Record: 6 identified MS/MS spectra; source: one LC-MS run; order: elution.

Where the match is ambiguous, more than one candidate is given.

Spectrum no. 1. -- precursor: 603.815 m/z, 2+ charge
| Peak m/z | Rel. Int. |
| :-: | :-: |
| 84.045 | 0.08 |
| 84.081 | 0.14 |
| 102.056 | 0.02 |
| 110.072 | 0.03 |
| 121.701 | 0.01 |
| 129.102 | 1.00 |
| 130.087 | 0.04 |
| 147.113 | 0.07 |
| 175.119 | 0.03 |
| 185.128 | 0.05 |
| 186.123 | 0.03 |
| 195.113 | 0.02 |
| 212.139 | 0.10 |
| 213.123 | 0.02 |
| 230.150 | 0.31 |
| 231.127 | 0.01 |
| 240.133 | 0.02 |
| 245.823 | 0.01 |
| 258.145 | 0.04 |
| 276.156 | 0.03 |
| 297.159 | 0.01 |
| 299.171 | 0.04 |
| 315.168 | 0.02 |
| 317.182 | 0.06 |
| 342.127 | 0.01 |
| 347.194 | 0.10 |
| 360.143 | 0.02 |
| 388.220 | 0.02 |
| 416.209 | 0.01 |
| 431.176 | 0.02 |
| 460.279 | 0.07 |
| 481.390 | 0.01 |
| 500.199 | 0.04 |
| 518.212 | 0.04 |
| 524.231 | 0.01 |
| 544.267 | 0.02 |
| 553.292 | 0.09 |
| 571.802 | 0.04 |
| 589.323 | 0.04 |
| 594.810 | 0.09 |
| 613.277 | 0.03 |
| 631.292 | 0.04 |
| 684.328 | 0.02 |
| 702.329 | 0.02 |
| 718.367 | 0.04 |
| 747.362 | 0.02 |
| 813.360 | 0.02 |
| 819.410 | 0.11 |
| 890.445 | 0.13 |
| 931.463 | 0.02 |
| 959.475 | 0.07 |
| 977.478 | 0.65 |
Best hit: TKSATEEIAEK
Confidence: confident
Peak annotations:
ion	m/z
y1	147.113
y2	276.156
y3	347.194
y4	460.279
y5	589.323
y6	718.367
y7	819.410
y8	890.445
y9	977.478
y10^2	553.292
b2	230.150
b3	317.182
b4	388.220
b7	747.362
b9	931.463
y1-H2O	129.102
y1-NH3	130.087
y2-H2O	258.145
y9-H2O	959.475
b2-H2O	212.139
b2-NH3	213.123
b3-H2O	299.171
prec-H2O^2	594.810
int. IA	185.128
int. TEE-H2O	342.127
int. TEE	360.143
int. ATEE	431.176
Imm-E-H2O	84.045
Imm-K-NH3	84.081
Imm-E	102.056

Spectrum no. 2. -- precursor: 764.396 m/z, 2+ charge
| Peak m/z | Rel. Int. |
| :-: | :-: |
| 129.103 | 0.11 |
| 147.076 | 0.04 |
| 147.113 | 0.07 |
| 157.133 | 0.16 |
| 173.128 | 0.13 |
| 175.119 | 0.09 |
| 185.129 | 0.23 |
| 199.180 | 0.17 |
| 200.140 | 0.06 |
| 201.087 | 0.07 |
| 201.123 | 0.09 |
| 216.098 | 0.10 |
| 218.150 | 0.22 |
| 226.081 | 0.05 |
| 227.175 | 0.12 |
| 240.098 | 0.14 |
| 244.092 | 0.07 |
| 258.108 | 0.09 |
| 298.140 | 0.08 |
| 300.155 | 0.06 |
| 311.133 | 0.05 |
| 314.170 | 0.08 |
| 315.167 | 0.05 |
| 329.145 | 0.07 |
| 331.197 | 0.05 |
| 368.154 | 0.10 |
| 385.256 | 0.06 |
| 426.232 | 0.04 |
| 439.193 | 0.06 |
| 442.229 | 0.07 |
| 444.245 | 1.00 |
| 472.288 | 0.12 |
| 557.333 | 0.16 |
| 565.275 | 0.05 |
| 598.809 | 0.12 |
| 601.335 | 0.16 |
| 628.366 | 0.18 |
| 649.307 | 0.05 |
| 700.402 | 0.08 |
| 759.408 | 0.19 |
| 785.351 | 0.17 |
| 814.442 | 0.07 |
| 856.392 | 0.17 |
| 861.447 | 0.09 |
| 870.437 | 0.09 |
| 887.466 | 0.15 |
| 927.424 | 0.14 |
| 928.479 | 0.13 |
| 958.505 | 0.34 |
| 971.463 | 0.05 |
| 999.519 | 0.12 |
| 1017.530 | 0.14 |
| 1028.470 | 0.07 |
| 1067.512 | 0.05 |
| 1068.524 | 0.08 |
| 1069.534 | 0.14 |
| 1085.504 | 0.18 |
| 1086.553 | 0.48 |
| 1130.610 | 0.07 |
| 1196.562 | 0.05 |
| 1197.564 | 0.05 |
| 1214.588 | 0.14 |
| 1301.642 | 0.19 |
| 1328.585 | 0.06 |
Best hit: IAEQQAQMALPEAK
Confidence: confident
Peak annotations:
ion	m/z
y1	147.113
y2	218.150
y4	444.245
y5	557.333
y6	628.366
y7	759.408
y8	887.466
y9	958.505
y10	1086.553
b2	185.129
b3	314.170
b4	442.229
b9	971.463
y1-H2O	129.103
y2-H2O	200.140
y2-NH3	201.123
y4-H2O	426.232
y8-NH3	870.437
y10-NH3	1069.534
y11-H2O^2	598.809
b10-NH3	1067.512
a2	157.133
int. AE	201.087
int. EQ-H2O	240.098
int. EQ	258.108
int. PEA	298.140
int. AEQ-H2O	311.133
int. AEQ	329.145

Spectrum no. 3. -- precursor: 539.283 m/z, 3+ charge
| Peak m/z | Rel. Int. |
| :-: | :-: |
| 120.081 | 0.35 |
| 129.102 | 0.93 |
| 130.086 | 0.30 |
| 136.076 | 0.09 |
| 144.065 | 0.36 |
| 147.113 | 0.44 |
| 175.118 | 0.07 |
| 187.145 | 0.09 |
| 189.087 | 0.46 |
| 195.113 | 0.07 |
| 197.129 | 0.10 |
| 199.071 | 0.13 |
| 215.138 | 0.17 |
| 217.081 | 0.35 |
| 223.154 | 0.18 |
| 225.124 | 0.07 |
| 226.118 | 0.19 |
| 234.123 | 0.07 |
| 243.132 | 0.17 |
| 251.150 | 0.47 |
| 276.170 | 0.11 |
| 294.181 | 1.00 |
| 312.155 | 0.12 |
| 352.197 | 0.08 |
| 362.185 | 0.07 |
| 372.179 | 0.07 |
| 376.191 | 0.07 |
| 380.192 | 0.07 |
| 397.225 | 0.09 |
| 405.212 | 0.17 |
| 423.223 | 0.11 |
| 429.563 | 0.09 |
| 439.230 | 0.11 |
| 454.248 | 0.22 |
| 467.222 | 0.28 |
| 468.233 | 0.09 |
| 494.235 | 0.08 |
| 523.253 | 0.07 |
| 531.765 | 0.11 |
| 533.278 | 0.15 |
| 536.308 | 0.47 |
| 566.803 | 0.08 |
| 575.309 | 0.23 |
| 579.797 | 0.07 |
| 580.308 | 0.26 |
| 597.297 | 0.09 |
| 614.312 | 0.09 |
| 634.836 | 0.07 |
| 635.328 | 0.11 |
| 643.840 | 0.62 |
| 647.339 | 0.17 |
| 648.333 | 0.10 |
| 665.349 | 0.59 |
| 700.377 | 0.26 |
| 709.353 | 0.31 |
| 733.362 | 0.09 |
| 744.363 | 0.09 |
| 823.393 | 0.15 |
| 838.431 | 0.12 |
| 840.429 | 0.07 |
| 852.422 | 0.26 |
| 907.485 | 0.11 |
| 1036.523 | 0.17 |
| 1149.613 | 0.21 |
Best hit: DTLHLENKELEFK
Confidence: confident
Peak annotations:
ion	m/z
y1	147.113
y2	294.181
y3	423.223
y4	536.308
y5	665.349
y6^2	397.225
y7	907.485
y7^2	454.248
y8	1036.523
y9	1149.613
y9^2	575.309
y10^2	643.840
y10^3	429.563
y11^2	700.377
b2	217.081
b4	467.222
b5	580.308
b6	709.353
b7	823.393
y1-H2O	129.102
y1-NH3	130.086
y2-H2O	276.170
y3-H2O	405.212
y5-H2O	647.339
y9-NH3^2	566.803
y10-H2O^2	634.836
y10-NH3^2	635.328
b2-H2O	199.071
b3-H2O	312.155
b9-H2O^2	531.765
a2	189.087
a4	439.230
prec-H2O^3	533.278
int. TL-CO	187.145
int. TL-H2O	197.129
int. TL	215.138
int. LH-CO	223.154
int. LE-H2O	225.124
int. LE	243.132
int. LH	251.150
int. TLH	352.197
int. ELE	372.179
int. HLE	380.192
int. HLEN	494.235
Imm-F	120.081

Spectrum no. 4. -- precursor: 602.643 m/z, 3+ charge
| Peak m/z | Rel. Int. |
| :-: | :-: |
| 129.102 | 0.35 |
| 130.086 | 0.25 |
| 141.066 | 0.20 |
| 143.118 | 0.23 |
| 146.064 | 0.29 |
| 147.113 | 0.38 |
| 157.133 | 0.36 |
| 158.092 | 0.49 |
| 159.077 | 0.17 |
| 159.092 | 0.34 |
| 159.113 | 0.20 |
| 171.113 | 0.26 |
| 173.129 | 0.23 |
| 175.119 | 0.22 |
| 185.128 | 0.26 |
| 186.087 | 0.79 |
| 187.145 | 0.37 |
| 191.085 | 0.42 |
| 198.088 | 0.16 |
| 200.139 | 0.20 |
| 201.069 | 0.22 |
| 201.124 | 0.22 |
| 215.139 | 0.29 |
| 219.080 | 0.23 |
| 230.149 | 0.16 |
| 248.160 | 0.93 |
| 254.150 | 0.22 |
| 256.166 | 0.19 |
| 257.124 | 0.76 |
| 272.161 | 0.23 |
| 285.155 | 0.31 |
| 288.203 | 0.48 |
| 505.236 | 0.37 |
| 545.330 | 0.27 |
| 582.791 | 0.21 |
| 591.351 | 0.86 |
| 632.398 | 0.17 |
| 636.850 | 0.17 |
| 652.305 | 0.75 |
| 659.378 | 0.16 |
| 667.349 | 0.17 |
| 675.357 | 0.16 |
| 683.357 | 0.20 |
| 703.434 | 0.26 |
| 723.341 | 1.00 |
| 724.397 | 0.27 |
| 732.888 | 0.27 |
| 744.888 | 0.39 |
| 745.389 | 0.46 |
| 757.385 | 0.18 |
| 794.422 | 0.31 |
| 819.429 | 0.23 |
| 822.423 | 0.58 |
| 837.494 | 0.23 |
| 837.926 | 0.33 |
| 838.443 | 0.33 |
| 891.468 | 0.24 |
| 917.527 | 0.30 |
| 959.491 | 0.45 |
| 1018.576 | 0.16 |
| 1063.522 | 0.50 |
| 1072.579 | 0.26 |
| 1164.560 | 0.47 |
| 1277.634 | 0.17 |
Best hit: MSVTDSILHYNPTVTK
Confidence: confident
Peak annotations:
ion	m/z
y1	147.113
y2	248.160
y5	545.330
y6	659.378
y8	959.491
y9	1072.579
y11^2	636.850
y13^2	744.888
y14^2	794.422
b2	219.080
y1-H2O	129.102
y1-NH3	130.086
y2-H2O	230.149
b2-H2O	201.069
a2	191.085
y13^2 iso1	745.389

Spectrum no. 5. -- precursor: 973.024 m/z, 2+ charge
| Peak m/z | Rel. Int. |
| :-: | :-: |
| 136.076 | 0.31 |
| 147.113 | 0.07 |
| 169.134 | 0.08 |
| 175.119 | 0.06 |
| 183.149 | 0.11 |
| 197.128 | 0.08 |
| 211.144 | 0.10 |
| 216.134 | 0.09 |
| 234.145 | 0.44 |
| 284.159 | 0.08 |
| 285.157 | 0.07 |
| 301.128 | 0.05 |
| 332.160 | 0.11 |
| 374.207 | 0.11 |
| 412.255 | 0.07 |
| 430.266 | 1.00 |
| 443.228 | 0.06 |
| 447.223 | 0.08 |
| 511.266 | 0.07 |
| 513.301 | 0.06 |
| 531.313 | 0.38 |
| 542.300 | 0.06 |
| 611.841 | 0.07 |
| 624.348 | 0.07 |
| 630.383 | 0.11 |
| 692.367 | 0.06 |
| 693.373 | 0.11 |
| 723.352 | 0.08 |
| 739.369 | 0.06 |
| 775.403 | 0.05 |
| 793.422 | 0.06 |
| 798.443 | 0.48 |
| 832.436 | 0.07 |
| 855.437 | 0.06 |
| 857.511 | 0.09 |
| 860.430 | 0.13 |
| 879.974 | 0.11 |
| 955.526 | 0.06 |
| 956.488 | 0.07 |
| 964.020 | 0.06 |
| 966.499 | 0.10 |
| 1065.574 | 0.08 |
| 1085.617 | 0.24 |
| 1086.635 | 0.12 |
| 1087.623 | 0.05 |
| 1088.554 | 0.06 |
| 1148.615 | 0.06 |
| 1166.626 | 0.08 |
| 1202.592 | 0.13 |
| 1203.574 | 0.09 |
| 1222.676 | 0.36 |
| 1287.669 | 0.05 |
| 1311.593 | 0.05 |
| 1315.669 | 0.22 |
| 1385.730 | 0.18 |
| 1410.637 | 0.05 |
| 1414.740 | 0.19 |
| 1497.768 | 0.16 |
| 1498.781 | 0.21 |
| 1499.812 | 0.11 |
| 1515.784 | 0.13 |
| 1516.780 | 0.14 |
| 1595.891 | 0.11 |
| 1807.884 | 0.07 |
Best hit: VSYPIYHIDNIVTPVSK
Confidence: confident
Peak annotations:
ion	m/z
y1	147.113
y2	234.145
y4	430.266
y5	531.313
y6	630.383
y8	857.511
y10	1085.617
y11	1222.676
y11^2	611.841
y12	1385.730
y12^2	693.373
y14	1595.891
y14^2	798.443
y15^2	879.974
b4	447.223
b7	860.430
b10	1202.592
b11	1315.669
b12	1414.740
b13	1515.784
y2-H2O	216.134
y4-H2O	412.255
y5-H2O	513.301
b3-H2O	332.160
b5-H2O	542.300
b13-H2O	1497.768
a7	832.436
a11	1287.669
prec-H2O^2	964.020
int. PV-CO	169.134
int. PI-CO	183.149
int. PV	197.128
int. PI	211.144
int. PVS	284.159
int. YH	301.128
int. YPI	374.207
int. PIYH	511.266
int. PIYHI	624.348
Imm-Y	136.076
b13-H2O iso1	1498.781
b13 iso1	1516.780

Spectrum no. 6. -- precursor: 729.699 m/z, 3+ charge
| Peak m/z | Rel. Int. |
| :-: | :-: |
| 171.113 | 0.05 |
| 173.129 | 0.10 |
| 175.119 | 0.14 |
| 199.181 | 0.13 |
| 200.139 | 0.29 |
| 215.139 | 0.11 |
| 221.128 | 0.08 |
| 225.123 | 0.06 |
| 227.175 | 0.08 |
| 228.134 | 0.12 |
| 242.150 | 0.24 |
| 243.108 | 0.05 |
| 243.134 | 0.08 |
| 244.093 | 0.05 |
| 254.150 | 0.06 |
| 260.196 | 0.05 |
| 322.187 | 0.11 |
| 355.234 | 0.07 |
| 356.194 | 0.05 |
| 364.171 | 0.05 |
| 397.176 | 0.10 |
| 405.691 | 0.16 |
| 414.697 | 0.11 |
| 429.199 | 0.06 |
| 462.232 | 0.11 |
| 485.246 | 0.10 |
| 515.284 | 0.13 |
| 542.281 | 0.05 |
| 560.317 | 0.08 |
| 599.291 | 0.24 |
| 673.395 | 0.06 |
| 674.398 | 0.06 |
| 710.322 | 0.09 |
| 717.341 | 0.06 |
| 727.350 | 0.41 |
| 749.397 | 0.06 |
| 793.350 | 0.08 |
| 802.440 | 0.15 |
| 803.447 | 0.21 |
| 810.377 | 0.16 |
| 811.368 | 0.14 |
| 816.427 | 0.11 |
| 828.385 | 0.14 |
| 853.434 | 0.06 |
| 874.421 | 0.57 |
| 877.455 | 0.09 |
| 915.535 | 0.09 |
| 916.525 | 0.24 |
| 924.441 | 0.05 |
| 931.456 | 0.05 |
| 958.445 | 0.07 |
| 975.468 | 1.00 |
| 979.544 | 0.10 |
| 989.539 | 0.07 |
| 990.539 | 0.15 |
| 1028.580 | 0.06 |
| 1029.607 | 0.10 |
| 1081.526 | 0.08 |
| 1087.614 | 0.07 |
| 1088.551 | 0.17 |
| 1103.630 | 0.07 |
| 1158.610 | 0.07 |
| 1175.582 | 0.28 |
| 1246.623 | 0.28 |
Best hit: IQNENQTLASITFQNYFR
Confidence: confident
Peak annotations:
ion	m/z
y1	175.119
y2	322.187
y3	485.246
y4	599.291
y6	874.421
y7	975.468
y8	1088.551
y9	1175.582
y10	1246.623
b2	242.150
b3	356.194
b7	828.385
y6-NH3^2	429.199
y7-NH3	958.445
b2-NH3	225.123
b7-H2O	810.377
b8-NH3	924.441
b10-H2O	1081.526
int. TL	215.139
int. QN	243.108
int. NE	244.093

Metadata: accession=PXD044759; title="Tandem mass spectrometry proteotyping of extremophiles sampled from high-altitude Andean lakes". The sample was digested using trypsin. Acquired on Q Exactive HF.